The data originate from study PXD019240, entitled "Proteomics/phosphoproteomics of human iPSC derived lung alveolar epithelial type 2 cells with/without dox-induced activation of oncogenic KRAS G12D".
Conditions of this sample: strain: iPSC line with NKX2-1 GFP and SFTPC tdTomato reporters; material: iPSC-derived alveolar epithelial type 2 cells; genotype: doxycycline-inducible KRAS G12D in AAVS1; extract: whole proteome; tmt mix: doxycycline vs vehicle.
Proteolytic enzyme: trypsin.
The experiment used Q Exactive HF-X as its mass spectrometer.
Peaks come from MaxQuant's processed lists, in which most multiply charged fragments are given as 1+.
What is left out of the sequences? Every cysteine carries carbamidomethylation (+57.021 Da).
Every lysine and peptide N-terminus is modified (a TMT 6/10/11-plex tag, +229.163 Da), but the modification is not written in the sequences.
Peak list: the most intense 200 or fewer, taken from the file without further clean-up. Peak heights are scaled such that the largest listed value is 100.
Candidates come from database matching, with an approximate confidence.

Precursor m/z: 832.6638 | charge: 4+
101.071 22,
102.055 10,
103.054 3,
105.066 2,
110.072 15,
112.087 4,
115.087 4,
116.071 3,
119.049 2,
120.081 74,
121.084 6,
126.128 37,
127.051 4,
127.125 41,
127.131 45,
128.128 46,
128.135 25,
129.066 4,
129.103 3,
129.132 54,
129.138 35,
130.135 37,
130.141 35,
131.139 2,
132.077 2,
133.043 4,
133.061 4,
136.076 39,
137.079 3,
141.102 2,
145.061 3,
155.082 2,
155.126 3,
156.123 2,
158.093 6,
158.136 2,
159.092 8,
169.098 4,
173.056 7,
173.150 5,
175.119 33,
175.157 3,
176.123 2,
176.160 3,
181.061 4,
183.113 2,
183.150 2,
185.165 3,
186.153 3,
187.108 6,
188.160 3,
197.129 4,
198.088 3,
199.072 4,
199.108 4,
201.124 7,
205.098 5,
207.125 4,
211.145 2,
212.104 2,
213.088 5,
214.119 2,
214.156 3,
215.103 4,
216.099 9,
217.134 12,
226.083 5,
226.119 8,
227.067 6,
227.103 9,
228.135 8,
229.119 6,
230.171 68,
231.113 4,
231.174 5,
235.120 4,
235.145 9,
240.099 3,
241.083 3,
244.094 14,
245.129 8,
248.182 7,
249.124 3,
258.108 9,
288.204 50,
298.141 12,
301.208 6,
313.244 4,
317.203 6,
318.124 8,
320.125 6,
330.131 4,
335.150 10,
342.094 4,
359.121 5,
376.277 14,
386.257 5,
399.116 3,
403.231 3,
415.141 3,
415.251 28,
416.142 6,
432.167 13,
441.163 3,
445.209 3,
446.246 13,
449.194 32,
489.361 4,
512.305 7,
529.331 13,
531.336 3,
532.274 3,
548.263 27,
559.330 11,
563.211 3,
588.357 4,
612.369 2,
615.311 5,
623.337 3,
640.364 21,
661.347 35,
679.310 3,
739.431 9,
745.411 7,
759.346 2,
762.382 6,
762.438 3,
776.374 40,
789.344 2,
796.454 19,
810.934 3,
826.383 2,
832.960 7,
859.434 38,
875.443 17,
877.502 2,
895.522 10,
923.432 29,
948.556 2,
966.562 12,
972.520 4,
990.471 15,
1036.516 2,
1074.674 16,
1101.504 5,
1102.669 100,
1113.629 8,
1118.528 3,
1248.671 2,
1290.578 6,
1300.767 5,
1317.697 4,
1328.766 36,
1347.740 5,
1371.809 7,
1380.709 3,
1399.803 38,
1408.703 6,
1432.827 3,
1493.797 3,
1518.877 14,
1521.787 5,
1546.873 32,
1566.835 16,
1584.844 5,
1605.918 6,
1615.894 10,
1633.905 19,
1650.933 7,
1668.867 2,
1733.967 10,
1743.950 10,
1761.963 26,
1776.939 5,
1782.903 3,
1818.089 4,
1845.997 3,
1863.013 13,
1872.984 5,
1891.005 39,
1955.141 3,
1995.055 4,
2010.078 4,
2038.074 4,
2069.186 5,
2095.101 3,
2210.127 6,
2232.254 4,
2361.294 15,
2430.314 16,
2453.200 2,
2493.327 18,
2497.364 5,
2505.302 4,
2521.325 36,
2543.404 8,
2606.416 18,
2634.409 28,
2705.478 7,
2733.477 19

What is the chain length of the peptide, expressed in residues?
Residue count: 24.

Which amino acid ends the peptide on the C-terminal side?
Arginine [R].

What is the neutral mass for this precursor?
3326.626 Da = 4 × (m/z − 1.00728).

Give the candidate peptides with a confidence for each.
SELWKPEAFSQEFGDQDVDLVNCR
Estimated probability: 99%

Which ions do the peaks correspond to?
101.071 immonium Q; 102.055 immonium E; 112.087 immonium R-NH3; 120.081 immonium F; 121.084 immonium F iso1; 126.128 reporter ion; 127.125 reporter ion; 127.131 reporter ion; 128.128 reporter ion; 128.135 reporter ion; 129.132 reporter ion; 129.138 reporter ion; 130.135 reporter ion; 130.141 reporter ion; 131.139 reporter ion; 133.043 immonium C(cam); 145.061 internal GD-CO; 158.093 y(1)-NH3; 159.092 immonium W; 173.056 internal GD; 175.119 y(1); 176.123 y(1) iso1; 187.108 internal DV-CO; 198.088 internal SQ-H2O; 199.108 internal PE-CO; 201.124 internal DL-CO; 205.098 internal FG; 214.119 internal VN; 215.103 internal DV; 216.099 internal SQ; 227.103 internal PE; 229.119 internal DL; 230.171 intact tag; 231.174 intact tag iso1; 240.099 internal QE-H2O; 244.094 internal DQ; 258.108 internal QE; 298.141 internal PEA; 317.203 b(1); 318.124 y(2)-NH3; 320.125 internal FGD; 330.131 internal DVD; 335.150 y(2); 359.121 internal DQD; 416.142 internal GDQD; 432.167 y(3)-NH3; 445.209 internal PEAF; 446.246 b(2); 449.194 y(3); 531.336 a(3); 548.263 y(4); 559.330 b(3); 661.347 y(5); 745.411 b(4); 759.346 y(6)-NH3; 776.374 y(6); 875.443 y(7); 990.471 y(8); 1074.674 a(5); 1101.504 y(9)-NH3; 1102.669 b(5); 1118.528 y(9); 1290.578 y(11); 1300.767 a(7); 1328.766 b(7); 1371.809 a(8); 1399.803 b(8); 1518.877 a(9); 1546.873 b(9); 1605.918 a(10); 1615.894 b(10)-H2O; 1633.905 b(10); 1733.967 a(11); 1743.950 b(11)-H2O; 1761.963 b(11); 1863.013 a(12); 1872.984 b(12)-H2O; 1891.005 b(12); 2010.078 a(13); 2038.074 b(13); 2095.101 b(14); 2210.127 b(15); 2453.200 b(17)

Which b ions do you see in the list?
b1, b2, b3, b4, b5, b7, b8, b9, b10, b11, b12, b13, b14, b15 and b17.

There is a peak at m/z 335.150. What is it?
m/z 335.150 is y(2): the last 2 residues (CR), charge 1+.

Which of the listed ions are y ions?
y1, y2, y3, y4, y5, y6, y7, y8, y9 and y11.

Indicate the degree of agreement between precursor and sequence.
Error in ppm: -0.7 (calculated m/z 832.6644).